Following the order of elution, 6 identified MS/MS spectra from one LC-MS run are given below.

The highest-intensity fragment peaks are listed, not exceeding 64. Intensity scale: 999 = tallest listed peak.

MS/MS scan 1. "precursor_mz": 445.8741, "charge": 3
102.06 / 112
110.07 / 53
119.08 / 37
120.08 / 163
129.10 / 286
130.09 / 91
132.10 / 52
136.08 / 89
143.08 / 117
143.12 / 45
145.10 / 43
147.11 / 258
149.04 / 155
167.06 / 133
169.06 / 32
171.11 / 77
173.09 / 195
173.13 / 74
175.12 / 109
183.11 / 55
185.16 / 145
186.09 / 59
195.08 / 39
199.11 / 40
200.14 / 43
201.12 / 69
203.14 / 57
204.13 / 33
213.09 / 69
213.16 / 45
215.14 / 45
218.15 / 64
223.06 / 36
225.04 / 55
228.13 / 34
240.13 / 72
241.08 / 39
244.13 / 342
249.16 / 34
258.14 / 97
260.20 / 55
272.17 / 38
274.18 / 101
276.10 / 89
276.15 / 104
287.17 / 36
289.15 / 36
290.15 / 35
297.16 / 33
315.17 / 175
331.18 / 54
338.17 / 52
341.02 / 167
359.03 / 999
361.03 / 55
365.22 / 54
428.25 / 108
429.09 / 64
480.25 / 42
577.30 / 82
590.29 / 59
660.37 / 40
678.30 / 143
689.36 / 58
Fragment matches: a1 102.06, immonium F 120.08, y1-H2O 129.10, y1-NH3 130.09, y1 147.11, y3++ 183.11, y2-H2O 200.14, y2-NH3 201.12, y2 218.15, b2-H2O 241.08, y5++ 289.15, y3 365.22, y4 480.25, y5 577.30
Peptide: EEEKNEPDFAK
Confidence: 0.99
Order not fixed by the main ion series: E1-E6

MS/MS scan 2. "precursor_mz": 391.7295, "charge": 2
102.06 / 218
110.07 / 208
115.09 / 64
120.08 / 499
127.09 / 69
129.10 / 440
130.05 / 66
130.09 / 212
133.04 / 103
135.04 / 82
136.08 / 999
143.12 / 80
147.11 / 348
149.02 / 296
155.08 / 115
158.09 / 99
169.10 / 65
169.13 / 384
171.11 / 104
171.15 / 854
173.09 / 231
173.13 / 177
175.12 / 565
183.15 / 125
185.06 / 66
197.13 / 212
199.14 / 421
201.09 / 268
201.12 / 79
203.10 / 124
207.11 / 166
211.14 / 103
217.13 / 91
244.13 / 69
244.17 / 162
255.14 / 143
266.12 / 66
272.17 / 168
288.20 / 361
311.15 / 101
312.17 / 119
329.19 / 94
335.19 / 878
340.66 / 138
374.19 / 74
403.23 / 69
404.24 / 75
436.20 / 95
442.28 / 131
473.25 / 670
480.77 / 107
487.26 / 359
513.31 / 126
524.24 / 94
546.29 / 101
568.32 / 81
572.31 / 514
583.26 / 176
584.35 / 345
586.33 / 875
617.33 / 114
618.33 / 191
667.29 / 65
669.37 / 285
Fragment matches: y1-NH3 158.09, y1 175.12, a2 183.15, b2 211.14, y2-NH3 255.14, y2 272.17, y6++ 335.19, y4 473.25, y5 572.31, y6 669.37
Peptide: LPVSNPR
Confidence: 0.95
Order not fixed by the main ion series: S4-N5

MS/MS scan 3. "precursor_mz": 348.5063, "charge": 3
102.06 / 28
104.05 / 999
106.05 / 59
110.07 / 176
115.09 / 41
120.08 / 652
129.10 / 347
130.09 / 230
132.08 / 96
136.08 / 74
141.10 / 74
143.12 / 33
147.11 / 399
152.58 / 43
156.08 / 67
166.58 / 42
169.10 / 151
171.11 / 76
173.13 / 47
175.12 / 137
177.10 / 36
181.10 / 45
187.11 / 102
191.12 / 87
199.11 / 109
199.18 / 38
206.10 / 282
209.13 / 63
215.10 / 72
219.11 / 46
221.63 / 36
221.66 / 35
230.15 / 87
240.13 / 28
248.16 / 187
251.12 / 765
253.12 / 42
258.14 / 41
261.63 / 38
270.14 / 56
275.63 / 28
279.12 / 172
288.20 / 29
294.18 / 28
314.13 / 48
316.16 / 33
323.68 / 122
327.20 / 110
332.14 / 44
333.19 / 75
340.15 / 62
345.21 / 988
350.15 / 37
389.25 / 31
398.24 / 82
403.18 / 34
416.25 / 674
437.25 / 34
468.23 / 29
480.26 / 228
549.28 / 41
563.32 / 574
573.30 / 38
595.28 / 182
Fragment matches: immonium E 102.06, immonium H 110.07, immonium F 120.08, y1-H2O 129.10, y1-NH3 130.09, y1 147.11, b3++ 166.58, b5++ 275.63, y2 294.18, b3-H2O 314.13, b3 332.14, b6++ 340.15, b4 403.18
Peptide: HGHAFEAFK
Confidence: 0.99
Order not fixed by the main ion series: H1-H3

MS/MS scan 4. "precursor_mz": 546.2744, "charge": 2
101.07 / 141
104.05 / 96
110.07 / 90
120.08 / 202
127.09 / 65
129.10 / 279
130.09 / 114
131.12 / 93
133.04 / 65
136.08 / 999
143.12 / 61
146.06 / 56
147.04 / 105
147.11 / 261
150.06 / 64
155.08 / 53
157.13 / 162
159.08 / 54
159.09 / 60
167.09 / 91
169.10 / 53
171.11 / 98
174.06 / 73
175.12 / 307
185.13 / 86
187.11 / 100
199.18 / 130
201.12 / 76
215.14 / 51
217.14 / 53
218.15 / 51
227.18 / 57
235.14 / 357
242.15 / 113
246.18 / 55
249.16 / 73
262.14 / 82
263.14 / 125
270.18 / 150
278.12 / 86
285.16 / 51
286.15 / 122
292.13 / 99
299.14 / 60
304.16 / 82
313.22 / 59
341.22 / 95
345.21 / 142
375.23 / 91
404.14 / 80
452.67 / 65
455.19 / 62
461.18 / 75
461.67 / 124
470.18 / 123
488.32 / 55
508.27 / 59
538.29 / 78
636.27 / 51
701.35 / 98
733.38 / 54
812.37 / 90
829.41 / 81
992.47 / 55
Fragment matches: immonium Q 101.07, y1-H2O 129.10, y1-NH3 130.09, immonium Y 136.08, y1 147.11, a2 235.14, b2 263.14, y4 538.29, y5 701.35, y6-NH3 812.37, y6 829.41, y7 992.47
Peptide: VYQYYLDK
Confidence: 0.99
Order not fixed by the main ion series: Y5-D7

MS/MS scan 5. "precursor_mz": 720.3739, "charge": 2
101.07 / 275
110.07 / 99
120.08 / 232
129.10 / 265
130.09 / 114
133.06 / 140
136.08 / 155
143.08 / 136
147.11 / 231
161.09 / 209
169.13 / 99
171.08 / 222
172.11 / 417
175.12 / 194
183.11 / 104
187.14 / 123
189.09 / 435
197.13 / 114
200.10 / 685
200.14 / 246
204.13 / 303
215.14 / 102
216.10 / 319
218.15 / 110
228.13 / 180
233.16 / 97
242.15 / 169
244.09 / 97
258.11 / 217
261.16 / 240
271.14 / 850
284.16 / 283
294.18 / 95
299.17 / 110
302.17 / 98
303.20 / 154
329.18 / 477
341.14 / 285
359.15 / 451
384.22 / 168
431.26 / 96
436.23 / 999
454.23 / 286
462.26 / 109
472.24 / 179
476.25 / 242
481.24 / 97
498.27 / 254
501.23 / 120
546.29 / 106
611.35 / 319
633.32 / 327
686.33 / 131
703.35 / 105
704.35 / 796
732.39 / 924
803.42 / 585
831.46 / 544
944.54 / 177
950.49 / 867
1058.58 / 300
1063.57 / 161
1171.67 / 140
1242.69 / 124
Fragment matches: immonium Q 101.07, immonium F 120.08, y1-H2O 129.10, y1-NH3 130.09, y1 147.11, a2 161.09, b2-H2O 171.08, b2 189.09, y2 204.13, b3-H2O 258.11, internal-STL-H2O 284.16, internal-STL 302.17, y3 303.20, b4-H2O 359.15, y4 431.26, b5-H2O 472.24, y5 546.29, y6 633.32, y7 704.35, y8 803.42, y9 950.49, y10 1063.57
Peptide: STSTLFVASDQVGK
Confidence: 0.99
Order not fixed by the main ion series: S1-T2, S3-T4

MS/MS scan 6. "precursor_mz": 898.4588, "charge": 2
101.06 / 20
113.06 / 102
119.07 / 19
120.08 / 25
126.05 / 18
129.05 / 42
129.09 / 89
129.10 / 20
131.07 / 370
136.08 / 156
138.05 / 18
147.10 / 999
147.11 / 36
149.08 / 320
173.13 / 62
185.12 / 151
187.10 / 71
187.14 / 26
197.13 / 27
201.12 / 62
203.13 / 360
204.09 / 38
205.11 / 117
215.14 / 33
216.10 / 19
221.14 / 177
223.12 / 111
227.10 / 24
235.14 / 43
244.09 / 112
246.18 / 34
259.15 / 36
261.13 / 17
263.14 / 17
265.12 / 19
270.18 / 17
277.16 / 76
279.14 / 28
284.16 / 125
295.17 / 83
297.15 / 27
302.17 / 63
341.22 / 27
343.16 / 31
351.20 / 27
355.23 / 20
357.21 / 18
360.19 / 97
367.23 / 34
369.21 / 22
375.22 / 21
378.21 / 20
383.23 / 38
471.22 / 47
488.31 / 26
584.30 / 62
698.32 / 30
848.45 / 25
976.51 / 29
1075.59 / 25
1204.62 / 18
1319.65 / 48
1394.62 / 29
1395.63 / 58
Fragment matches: y1-H2O 129.10, immonium Y 136.08, y1 147.11, a2 187.14, b2-H2O 197.13, b2 215.14, y2 246.18, y3-H2O 357.21, b3-H2O 360.19, y3 375.22, y4 488.31, y7 848.45, y8 976.51, y9 1075.59, y10 1204.62, y11 1319.65
Peptide: LTYVDEVQC(+57.02)TVLEVK
Confidence: 0.90
Order not fixed by the main ion series: L1-T2, Y3-V4, C9-V11

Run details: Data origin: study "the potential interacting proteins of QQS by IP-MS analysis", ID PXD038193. Sample origin: Arabidopsis thaliana. Sample details: material: anthers; time: flower stage 12-15; genotype: QQS overexpression (35S:QQS-GFP); extract: anti-GFP immunoprecipitation. Digestion enzyme: trypsin. Instrument and fragmentation method: LTQ, HCD.